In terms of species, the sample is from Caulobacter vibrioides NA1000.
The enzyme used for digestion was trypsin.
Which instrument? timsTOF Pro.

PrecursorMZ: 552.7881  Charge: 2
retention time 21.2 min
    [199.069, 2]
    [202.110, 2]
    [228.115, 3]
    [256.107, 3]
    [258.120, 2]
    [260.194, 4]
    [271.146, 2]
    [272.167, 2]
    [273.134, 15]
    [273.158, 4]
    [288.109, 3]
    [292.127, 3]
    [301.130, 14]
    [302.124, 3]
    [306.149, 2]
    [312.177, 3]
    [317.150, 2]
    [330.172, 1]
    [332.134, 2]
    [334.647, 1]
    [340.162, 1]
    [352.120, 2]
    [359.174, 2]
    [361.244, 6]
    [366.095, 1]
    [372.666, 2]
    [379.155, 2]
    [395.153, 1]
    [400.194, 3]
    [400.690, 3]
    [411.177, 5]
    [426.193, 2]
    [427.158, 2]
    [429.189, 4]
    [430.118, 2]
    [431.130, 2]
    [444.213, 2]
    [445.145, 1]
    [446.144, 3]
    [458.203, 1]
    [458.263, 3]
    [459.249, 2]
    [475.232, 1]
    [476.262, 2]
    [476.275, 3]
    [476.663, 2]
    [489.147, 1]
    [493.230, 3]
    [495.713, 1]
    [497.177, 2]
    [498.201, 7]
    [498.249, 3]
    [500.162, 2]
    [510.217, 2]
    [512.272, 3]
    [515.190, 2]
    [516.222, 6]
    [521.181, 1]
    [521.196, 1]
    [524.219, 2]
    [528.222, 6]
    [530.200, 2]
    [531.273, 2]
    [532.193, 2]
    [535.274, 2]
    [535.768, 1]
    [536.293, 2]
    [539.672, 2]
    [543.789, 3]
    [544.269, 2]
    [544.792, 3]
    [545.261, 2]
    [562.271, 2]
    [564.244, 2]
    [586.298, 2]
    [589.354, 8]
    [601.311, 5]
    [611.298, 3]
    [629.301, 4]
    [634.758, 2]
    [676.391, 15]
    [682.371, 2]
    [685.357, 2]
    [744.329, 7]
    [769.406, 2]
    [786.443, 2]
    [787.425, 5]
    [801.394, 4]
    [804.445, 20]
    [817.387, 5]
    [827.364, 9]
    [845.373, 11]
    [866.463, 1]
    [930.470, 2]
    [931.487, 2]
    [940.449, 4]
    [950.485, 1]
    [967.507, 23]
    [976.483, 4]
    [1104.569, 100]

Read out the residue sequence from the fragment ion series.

Taking the precursor at m/z 552.7881 with its charge of 2+, we get a neutral mass of 1103.562 Da.

In the y series, reading runs from the C-terminus and begins at water plus a proton (19.018):
y2 260.194: +241.176 = a gap that fits K + L/I (order open)
y3 361.244: +101.050 = T
y4 476.275: +115.031 = D
y5 589.354: +113.079 = L/I
y6 676.391: +87.037 = S
y7 804.445: +128.054 = Q
y8 967.507: +163.062 = Y
From the final y ion to the whole peptide (MH+): 137.06 = H

Beginning at a proton (1.007), read the b ions from the N-terminus:
b2 301.130: +300.123 = a gap that fits H + Y, or N + W (order open)
b3 429.189: +128.059 = Q
b4 516.222: +87.033 = S
b5 629.301: +113.079 = L/I
b6 744.329: +115.028 = D
b7 845.373: +101.044 = T
Gap from the last b ion to MH+ - H2O: 241.19 = a gap that fits K + L/I (order open)

From these steps alone: HYQSLDT<241.176>. Mass does not tell L from I, so L stands for either.

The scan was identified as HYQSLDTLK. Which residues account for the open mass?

241.176 Da is LK, whose residues add up to 241.179.
Peptide mass: 1103.561 Da (calculated).

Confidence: 99%
Ions assigned:
260.194,y2
273.134,a2
292.127,int YQ
301.130,b2
306.149,b5-H2O++
361.244,y3
372.666,b6++
411.177,b3-H2O
429.189,b3
458.263,y4-H2O
459.249,y4-NH3
476.275,y4
498.201,b4-H2O
516.222,b4
543.789,precursor-H2O++
544.269,precursor-NH3++
589.354,y5
601.311,a5
611.298,b5-H2O
629.301,b5
676.391,y6
744.329,b6
786.443,y7-H2O
787.425,y7-NH3
804.445,y7
817.387,a7
827.364,b7-H2O
845.373,b7
940.449,b8-H2O
950.485,y8-NH3
967.507,y8
1104.569,precursor